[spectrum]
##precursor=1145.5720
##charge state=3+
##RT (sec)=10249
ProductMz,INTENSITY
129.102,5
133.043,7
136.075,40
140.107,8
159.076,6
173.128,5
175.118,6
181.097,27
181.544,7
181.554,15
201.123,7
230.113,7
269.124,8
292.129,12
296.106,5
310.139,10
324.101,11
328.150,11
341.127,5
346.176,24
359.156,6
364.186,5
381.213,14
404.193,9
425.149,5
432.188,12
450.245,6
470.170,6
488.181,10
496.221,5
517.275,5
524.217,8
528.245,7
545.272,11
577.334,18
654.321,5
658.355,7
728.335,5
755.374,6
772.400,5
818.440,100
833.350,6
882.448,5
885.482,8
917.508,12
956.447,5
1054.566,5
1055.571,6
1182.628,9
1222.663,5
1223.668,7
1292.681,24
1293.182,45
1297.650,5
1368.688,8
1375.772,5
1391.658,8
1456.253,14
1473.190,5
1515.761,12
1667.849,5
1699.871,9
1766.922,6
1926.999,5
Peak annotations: y_5 at 577.334, y_8 at 818.440, y_9 at 917.508, y_10 at 1054.566, y_11 at 1182.628, y_12 at 1297.650, y_13 at 1368.688, y_14 at 1515.761, y_15 at 1699.871, y_17 at 1926.999, y_23^2 at 1292.681, y_26^2 at 1456.253, b_2 at 201.123, b_3 at 364.186, b_4 at 524.217, y_1-18 at 129.102, b_3-18 at 346.176, b_7-18 at 833.350, a_2 at 173.128, a_4 at 496.221, int(PGN) at 269.124, int(YC(+57.02)-28) at 296.106, int(PTE-18) at 310.139, int(YC(+57.02)) at 324.101, int(PTE) at 328.150, int(TYC(+57.02)) at 425.149, int(PGNY) at 432.188, int(C(+57.02)PTE) at 488.181, int(PGNYI) at 545.272, int(PGNYII) at 658.355, immonium C(cam) at 133.043, immonium Y at 136.075, y_10 isotope at 1055.571, y_23^2 isotope at 1293.182
ID: VTYC(+57.02)PTEPGNYIINIK(+56.03)FADQHVPGSPFSVK
Probability: 0.40
Measured neutral mass: 3433.694 Da

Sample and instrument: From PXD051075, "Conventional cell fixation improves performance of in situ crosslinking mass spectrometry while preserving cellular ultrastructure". The study's record names Escherichia coli and Homo sapiens. Sample details: strain: A549; material: cells; treatment: no fixation; dose: 1 mM labeling reagent; time: 30 min labeling; medium: Ham's F-12K with 10% FBS. Proteins were cut into peptides with trypsin. Instrument and fragmentation method: Orbitrap Eclipse, HCD.